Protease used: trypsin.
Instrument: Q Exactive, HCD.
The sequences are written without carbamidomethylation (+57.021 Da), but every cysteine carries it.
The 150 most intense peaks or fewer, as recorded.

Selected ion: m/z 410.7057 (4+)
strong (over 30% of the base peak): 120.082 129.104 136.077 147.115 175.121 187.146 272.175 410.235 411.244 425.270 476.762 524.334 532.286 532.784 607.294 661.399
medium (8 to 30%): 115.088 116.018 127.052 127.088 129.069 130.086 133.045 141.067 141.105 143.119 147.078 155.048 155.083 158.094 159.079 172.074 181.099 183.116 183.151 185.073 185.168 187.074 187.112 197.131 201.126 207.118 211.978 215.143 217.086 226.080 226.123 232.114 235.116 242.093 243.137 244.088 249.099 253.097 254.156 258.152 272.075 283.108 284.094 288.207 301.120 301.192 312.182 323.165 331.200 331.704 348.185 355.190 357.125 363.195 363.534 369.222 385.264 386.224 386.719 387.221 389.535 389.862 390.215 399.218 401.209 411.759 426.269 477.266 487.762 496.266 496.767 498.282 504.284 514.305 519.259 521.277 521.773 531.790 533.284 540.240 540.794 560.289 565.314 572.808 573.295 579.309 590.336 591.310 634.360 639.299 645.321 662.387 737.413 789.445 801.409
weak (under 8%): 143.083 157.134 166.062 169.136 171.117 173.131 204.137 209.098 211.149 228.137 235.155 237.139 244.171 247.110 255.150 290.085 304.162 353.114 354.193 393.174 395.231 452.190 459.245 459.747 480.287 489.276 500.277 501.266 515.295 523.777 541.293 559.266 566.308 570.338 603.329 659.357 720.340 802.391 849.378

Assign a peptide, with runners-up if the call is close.
GNECVQYQHVLHR (0.99)

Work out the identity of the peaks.
133.05: C(cam) immonium; 136.08: Y immonium; 155.05: b2-NH3; 158.09: y1-NH3; 172.07: b2; 175.12: y1; 254.16: y4-NH3^2; 283.11: b3-H2O; 284.09: b3-NH3; 301.12: b3; 312.18: y2; 331.20: y5^2; 331.70: y5^2 iso1; 386.72: y6-NH3^2; 387.22: y6-NH3^2 iso1; 395.23: y6^2; 425.27: y3; 426.27: y3 iso1; 476.76: y7^2; 477.27: y7^2 iso1; 519.26: int(VQYQ); 524.33: y4; 532.29: y8-NH3^2; 532.78: y8-NH3^2 iso1; 533.28: y8-NH3^2 iso2; 540.79: y8^2; 541.29: y8^2 iso1; 590.34: y9^2; 661.40: y5; 789.45: y6

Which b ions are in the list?
b2 and b3.

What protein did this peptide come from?
SS18-like protein 2 (SS18L2, Q9UHA2), residues 44 to 56.